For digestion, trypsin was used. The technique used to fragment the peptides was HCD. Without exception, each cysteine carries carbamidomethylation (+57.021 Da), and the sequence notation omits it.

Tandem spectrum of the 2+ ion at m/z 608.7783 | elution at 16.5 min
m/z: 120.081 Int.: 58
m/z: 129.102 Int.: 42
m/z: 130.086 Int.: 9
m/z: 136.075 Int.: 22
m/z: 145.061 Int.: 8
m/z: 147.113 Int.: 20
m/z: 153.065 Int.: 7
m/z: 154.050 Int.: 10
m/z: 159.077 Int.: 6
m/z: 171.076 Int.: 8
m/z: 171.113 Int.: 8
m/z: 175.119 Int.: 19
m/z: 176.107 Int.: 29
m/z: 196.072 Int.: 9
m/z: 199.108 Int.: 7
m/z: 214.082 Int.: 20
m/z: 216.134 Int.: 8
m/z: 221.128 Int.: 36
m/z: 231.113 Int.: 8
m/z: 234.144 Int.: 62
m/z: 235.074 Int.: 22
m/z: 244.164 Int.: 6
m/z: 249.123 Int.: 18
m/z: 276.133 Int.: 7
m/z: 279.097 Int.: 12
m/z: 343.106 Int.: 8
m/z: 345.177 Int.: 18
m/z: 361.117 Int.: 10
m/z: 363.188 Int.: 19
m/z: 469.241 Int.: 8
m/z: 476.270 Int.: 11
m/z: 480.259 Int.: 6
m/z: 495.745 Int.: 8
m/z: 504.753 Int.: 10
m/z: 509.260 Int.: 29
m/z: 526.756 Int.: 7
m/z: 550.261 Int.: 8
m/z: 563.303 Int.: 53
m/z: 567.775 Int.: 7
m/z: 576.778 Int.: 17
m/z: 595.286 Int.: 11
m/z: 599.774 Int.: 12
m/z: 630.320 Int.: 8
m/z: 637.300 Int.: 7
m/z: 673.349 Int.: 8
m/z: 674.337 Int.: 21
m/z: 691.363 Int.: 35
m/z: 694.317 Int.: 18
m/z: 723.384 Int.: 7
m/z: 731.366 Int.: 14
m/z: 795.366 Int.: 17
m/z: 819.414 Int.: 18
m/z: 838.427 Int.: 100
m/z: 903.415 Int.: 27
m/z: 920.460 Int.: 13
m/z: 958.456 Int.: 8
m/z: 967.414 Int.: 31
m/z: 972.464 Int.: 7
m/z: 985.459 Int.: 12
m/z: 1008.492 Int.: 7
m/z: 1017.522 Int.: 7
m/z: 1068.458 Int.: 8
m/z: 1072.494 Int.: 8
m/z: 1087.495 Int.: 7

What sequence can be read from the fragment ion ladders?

A precursor at m/z 608.7783 with charge 2+ means a neutral mass of 1215.542 Da.

y-ion ladder, read starting at the C-terminus, from H2O plus a proton (19.018):
y1 147.113: +128.095 = K
y2 234.144: +87.031 = S
y3 363.188: +129.044 = E
y4 476.270: +113.082 = L/I
y5 563.303: +87.033 = S
y6 691.363: +128.060 = Q
y7 838.427: +147.064 = F
y8 985.459: +147.032 = M(+15.99)
y9 1072.494: +87.035 = S
Taking the last y ion from MH+ leaves 144.06 = a gap that could be G + S

Sequence with mass gaps: <144.06>SM[Oxidation]FQSLESK. I and L are not distinguished.

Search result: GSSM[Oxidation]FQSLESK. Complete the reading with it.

Gap 144.06 -> GS (144.053)
The whole peptide comes to 1215.544 Da, against 1215.542 measured.

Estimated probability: 0.99
Peak annotations:
- 838.427: y7
- 234.144: y2
- 120.081: immonium F
- 563.303: y5
- 129.102: y1-18
- 691.363: y6
- 235.074: int. SM[Oxidation]
- 674.337: y6-17
- 147.113: y1
- 214.082: b3-18
- 363.188: y3
- 345.177: y3-18
- 576.778: parent-64^2
- 599.774: parent-18^2
- 985.459: y8
- 476.270: y4
- 361.117: b4-18
- 130.086: y1-17
- 216.134: y2-18
- 673.349: y6-18
- 1072.494: y9
- 145.061: b2
- 276.133: int. FQ
- 1008.492: y9-64